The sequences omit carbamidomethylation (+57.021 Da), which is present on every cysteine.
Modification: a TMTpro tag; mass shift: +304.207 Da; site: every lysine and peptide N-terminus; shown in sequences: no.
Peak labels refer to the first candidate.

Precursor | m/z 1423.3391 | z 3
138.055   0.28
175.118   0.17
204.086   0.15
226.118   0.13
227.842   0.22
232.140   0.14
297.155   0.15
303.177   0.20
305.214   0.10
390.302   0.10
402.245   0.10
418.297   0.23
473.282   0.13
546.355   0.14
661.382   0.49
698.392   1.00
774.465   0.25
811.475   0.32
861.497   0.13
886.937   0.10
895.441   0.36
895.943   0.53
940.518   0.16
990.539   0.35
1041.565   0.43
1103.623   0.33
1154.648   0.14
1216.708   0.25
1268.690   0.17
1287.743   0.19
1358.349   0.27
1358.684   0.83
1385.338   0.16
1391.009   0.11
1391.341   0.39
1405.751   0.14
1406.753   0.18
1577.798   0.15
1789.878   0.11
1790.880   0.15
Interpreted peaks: 698.392: y7, 895.943: y17^2 M+1, 661.382: b3, 1041.565: y10, 895.441: y17^2, 990.539: b6, 1103.623: b7, 811.475: y8, 1216.708: b8, 774.465: b4, 418.297: b1, 303.177: y3, 1287.743: b9, 1406.753: y13 M+1, 1268.690: y12, 175.118: y1, 940.518: y9, 297.155: internal-PQA, 1790.880: y17 M+1, 1577.798: y15, 232.140: y2, 1154.648: y11, 546.355: b2, 1405.751: y13, 861.497: b5, 473.282: y5, 226.118: internal-PQ, 1789.878: y17, 402.245: y4, 305.214: intact tag, 886.937: y17-NH3^2, 390.302: a1
Sequence: LQDISELLATGAGLS[Phospho]ES[Phospho]EAEPDGDHNITELPQAVAGR [tentative, 60%]; else LQDISELLAT[Phospho]GAGLSES[Phospho]EAEPDGDHNITELPQAVAGR [doubtful, 20%]; else LQDISELLAT[Phospho]GAGLS[Phospho]ESEAEPDGDHNITELPQAVAGR [doubtful, 20%]
Same sequence; the site is what is uncertain.
Organism: Homo sapiens

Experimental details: Species of origin: Homo sapiens. Recorded for this sample: method: TMTpro 18-plex, Orbitrap HCD MS2. Enzyme: trypsin. Spectra were acquired by HCD fragmentation.